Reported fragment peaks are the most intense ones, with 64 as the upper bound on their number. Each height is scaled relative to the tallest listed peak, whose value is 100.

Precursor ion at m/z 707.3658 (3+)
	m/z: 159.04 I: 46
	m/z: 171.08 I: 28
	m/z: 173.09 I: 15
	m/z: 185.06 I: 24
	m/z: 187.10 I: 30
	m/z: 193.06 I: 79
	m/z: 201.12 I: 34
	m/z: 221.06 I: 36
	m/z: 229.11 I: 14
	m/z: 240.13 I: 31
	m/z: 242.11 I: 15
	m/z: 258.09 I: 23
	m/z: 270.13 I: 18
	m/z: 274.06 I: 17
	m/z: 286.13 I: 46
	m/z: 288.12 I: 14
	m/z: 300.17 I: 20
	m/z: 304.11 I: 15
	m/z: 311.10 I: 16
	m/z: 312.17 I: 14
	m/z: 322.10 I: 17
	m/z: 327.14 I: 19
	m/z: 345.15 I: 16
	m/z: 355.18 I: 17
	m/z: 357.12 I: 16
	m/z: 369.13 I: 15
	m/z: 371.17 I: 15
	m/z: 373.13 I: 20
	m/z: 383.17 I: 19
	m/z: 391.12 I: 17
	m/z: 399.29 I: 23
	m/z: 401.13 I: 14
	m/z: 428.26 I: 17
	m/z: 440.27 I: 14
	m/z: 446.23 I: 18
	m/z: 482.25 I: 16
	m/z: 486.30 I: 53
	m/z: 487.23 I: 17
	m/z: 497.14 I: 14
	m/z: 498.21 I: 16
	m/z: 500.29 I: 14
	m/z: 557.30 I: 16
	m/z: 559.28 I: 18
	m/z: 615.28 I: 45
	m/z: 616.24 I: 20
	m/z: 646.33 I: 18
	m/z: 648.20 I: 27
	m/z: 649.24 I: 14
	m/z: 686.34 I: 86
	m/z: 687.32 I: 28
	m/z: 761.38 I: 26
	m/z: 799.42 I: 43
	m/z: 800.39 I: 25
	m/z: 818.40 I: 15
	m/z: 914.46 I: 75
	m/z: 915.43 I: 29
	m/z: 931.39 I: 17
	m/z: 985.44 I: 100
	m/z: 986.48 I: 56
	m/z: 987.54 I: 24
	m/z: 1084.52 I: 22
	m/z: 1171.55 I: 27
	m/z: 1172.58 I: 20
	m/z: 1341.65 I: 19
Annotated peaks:
  159.04 Imm-W
  193.06 a_2
  221.06 b_2
  286.13 y_2
  304.11 b_3-H2O
  322.10 b_3
  391.12 b_4-H2O
  399.29 y_3
  486.30 y_4
  487.23 y_4 13C
  559.28 b_11-H2O++
  615.28 y_5
  616.24 y_5 13C
  648.20 b_6-H2O
  649.24 b_6-H2O 13C
  686.34 y_6
  687.32 y_6 13C
  761.38 b_7-H2O
  799.42 y_7
  800.39 y_7 13C
  818.40 b_8-H2O or b_16++
  914.46 y_8
  915.43 y_8 13C
  931.39 b_9-H2O
  985.44 y_9
  986.48 y_9 13C
  1084.52 y_10
  1171.55 y_11
  1172.58 y_11 13C
  1341.65 y_13
Candidate: GYTSWAIGLSVADLAESIMK(+8)
Posterior probability: 99%
Mods: a heavy SILAC label on K20
Molecular formula: C89[13C]6H150N20[15N]2O30S
Theoretical neutral mass: 2119.0751 Da
Bonds covered: 13 of 19
Protein: L-lactate dehydrogenase A chain (LDHA, P00338)
Organism: Homo sapiens
Precursor neutral mass: 2119.076 Da

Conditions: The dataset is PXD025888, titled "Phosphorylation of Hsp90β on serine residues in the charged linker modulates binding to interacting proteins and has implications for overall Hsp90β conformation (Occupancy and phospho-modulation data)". Sample from Homo sapiens. The instrument was Orbitrap Fusion. Fragments were measured at unit resolution, so match them within 0.5 m/z.